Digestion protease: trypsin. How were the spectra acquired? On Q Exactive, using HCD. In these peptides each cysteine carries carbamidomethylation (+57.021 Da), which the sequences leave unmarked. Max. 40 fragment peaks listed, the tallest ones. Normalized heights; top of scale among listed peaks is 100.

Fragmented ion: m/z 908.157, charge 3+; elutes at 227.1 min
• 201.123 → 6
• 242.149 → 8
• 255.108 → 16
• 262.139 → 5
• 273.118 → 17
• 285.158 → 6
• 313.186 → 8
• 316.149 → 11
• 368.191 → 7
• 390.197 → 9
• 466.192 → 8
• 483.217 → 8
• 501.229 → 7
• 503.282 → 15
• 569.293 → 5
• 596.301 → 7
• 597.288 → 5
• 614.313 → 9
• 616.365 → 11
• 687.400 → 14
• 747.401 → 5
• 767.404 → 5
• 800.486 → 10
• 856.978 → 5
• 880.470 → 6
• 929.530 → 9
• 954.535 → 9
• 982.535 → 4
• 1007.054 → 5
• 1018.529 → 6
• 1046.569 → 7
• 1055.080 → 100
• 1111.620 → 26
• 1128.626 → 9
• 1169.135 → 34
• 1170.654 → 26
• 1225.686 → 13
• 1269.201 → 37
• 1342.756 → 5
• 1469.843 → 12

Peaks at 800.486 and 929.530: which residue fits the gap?
A difference of 129.044 is observed; it matches glutamate (E), residue mass 129.043.

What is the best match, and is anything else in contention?
GQSLDLPALDRVDTLAQELALLQDK
Confidence: confident

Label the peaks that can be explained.
201.12 SL internal; 242.15 LQ internal; 255.11 b3-H2O; 262.14 y2; 273.12 b3; 313.19 LAQ internal; 316.15 SLD internal; 368.19 b4-H2O; 390.20 y3; 483.22 b5-H2O; 501.23 b5; 503.28 y4; 596.30 b6-H2O; 597.29 b6-NH3; 614.31 b6; 616.37 y5; 687.40 y6; 800.49 y7; 856.98 y15++; 929.53 y8; 1018.53 b19++; 1046.57 y19-NH3++; 1055.08 y19++; 1111.62 y20++; 1128.63 y10; 1169.14 y21++; 1225.69 y22++; 1269.20 y23++; 1342.76 y12